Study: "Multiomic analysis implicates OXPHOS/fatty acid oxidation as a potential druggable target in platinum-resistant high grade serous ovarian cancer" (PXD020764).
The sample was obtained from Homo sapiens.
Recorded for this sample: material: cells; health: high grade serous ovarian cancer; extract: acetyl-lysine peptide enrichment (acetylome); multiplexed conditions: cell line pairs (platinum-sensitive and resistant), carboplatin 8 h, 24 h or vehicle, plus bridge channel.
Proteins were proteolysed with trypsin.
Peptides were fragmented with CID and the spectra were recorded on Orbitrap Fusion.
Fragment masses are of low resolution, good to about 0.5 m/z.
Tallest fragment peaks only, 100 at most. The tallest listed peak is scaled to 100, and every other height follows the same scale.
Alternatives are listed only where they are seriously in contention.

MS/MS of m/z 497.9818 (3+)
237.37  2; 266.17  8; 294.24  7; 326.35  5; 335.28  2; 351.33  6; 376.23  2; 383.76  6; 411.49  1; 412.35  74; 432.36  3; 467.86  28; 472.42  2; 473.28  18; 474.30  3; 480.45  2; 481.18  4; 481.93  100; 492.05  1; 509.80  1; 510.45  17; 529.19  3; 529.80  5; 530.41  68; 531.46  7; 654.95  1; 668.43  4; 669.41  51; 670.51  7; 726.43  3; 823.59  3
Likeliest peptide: (tmt)-APTK(ac)PPVGPK(tmt) (very strong, 99%)
Mods: a TMT 6/10/11-plex tag on the N-terminus, acetylation on K4 and a TMT 6/10/11-plex tag on K10 | Molecular formula: C64[13C]8H120N14[15N]2O17 | Precursor mass error: +0.6 ppm | Cleavages seen: 6 of 9 | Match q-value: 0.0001 | Observed mass: 1490.924 Da | Order not shown by the fragments: A1-K4
Peak identities: 481.93 = b7^2+ | 412.35 = y6^2+ | 530.41 = y3 | 669.41 = b4 | 473.28 = y2 | 510.45 = b8^2+ | 266.17 = y3^2+ | 670.51 = b4 isotope | 531.46 = y3 isotope | 383.76 = b5^2+ | 474.30 = y2 isotope | 823.59 = y6 | 432.36 = b6^2+ | 726.43 = y5 | 335.28 = b4^2+ | 376.23 = y1